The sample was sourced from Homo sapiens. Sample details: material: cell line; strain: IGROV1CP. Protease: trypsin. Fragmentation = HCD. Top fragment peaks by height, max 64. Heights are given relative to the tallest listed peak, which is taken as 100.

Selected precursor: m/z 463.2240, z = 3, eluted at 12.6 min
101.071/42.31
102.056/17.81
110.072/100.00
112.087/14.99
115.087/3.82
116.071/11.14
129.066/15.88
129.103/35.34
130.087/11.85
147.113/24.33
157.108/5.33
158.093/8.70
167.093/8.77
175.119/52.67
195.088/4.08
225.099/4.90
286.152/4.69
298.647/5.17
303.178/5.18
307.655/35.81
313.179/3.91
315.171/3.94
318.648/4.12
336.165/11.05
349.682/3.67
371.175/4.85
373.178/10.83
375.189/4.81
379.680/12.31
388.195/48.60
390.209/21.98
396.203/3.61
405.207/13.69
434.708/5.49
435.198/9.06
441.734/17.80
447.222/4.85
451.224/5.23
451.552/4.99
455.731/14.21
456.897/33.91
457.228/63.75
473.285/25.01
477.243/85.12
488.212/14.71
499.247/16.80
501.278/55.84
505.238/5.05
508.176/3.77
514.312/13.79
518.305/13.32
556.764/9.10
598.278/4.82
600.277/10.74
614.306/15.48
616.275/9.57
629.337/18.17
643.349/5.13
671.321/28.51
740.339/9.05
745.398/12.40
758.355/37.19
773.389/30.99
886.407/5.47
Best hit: RSSGLQSGHSSQR picked at isotope +1 (confidence 90%)
Mods: none | Chemical formula: C53H91N23O21 | Calculated mass: 1385.6760 Da | Share of listed intensity explained: 77% | Cleavages seen: 9 of 12 | Protein: AF4/FMR2 family member 4 (AFF4, Q9UHB7) | Taxon: Homo sapiens | Observed mass: 1386.650 Da (M+1 peak)
Labelled peaks:
101.071/42.31 immonium Q
102.056/17.81 none
110.072/100.00 immonium H
112.087/14.99 immonium R-NH3
115.087/3.82 none
116.071/11.14 none
129.066/15.88 none
129.103/35.34 none
130.087/11.85 none
147.113/24.33 none
157.108/5.33 y1-H2O
158.093/8.70 y1-NH3
167.093/8.77 internal GH-CO
175.119/52.67 y1
195.088/4.08 internal GH
225.099/4.90 internal HS
286.152/4.69 y2-NH3
298.647/5.17 y5-H2O++
303.178/5.18 y2
307.655/35.81 y5++
313.179/3.91 none
315.171/3.94 b6++
318.648/4.12 none
336.165/11.05 y6++
349.682/3.67 b7-H2O++
371.175/4.85 none
373.178/10.83 y3-NH3
375.189/4.81 none
379.680/12.31 y7++
388.195/48.60 b4
390.209/21.98 y3
396.203/3.61 none
405.207/13.69 none
434.708/5.49 y8-H2O++
435.198/9.06 y8-NH3++
441.734/17.80 none
447.222/4.85 b9-NH3++
451.224/5.23 none
451.552/4.99 none
455.731/14.21 b9++
456.897/33.91 parent-H2O+++
457.228/63.75 parent-NH3+++
473.285/25.01 a5
477.243/85.12 y4
488.212/14.71 none
499.247/16.80 b10++
501.278/55.84 b5
505.238/5.05 none
508.176/3.77 none
514.312/13.79 none
518.305/13.32 none
556.764/9.10 none
598.278/4.82 b12-NH3++
600.277/10.74 none
614.306/15.48 y5
616.275/9.57 none
629.337/18.17 b6
643.349/5.13 none
671.321/28.51 y6
740.339/9.05 y7-H2O
745.398/12.40 a8
758.355/37.19 y7
773.389/30.99 b8
886.407/5.47 y8